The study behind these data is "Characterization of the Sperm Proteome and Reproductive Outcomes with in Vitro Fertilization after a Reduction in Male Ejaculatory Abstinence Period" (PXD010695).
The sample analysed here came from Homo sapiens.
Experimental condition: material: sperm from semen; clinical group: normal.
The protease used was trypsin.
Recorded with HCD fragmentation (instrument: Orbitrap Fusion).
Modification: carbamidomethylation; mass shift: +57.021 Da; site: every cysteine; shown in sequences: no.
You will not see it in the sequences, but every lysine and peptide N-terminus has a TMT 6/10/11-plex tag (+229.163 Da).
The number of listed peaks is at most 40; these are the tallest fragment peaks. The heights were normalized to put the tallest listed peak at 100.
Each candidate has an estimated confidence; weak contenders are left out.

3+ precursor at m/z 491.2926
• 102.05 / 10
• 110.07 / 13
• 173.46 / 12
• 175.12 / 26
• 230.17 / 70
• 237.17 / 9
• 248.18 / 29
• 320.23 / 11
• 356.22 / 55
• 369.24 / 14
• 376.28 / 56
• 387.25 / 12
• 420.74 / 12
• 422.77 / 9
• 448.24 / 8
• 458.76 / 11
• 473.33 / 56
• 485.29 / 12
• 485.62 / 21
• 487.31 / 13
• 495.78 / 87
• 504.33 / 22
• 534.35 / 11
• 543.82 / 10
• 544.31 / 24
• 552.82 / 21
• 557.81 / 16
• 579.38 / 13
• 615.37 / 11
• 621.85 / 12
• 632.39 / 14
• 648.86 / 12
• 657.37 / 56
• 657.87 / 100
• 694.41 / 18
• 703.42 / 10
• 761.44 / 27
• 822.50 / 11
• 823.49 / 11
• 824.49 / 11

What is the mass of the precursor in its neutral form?
It is 1470.856 Da, since (m/z − 1.00728) × 3 gives that value.

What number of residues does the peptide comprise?
8 residues long.

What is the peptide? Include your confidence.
{"RPLDEQQK": "confident"}

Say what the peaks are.
Imm-E: 102.05
tag ion: 230.17
b4++: 356.22
y1: 376.28
b5++: 420.74
parent-H2O+++: 485.29
parent-NH3+++: 485.62
y2-NH3: 487.31
y2: 504.33
b3-NH3: 579.38
y3-NH3: 615.37
y3: 632.39
b4-NH3: 694.41
y4: 761.44